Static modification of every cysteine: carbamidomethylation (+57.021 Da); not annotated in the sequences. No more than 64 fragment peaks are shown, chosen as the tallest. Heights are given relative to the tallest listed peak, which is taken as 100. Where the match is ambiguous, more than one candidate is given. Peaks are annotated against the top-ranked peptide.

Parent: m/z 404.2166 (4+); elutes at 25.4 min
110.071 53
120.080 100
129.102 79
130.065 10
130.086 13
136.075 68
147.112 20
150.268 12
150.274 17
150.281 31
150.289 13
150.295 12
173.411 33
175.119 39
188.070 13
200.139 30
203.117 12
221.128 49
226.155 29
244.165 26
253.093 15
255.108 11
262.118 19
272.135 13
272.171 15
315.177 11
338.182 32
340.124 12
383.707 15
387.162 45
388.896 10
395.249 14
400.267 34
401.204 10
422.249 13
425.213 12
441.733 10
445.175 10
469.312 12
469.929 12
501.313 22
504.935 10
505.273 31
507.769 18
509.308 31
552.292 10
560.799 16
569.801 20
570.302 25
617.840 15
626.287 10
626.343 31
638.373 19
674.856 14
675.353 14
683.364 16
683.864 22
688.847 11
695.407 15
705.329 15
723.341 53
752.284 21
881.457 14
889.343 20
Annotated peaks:
* 147.112 = y1 +K
* 400.267 = y3 +PR
* 501.313 = y4 +T
* 638.373 = y5 +H
* 881.457 = y7 +QN(deam)
* 569.801 = y9++ +EK
* 626.343 = y10++ +L
* 683.364 = y11++ +N
* 504.935 = y12+++ +F
* 129.102 = y1-H2O
* 130.086 = y1-NH3
* 560.799 = y9-H2O++
* 674.856 = y11-NH3++
* 221.128 = a2
* 110.071 = H immonium
* 120.080 = F immonium
* 570.302 = y9++ M+1
* 675.353 = y11-NH3++ M+1
* 683.864 = y11++ M+1
Proposed sequence: TFNLEKQN(deam)HTPRK
P(correct): 0.80
Other contenders: TFNLEKQ(deam)NHTPRK (prob. 0.20)
The site of the modification is ambiguous.
Protein match: Non-POU domain-containing octamer-binding protein (NONO, Q15233)
Organism: Homo sapiens

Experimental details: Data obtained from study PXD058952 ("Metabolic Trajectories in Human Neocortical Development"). The material is from Homo sapiens. The study maps metabolic rewiring during human neocortical development, following neocortex-derived neuroepithelial stem cells as they differentiate into neurons over four months with quantitative proteomics. Findings were checked in cerebro-cortical organoids and in a microdissected human neocortical specimen. enzyme=trypsin. The instrument in this experiment was Orbitrap Fusion; ions were fragmented by HCD.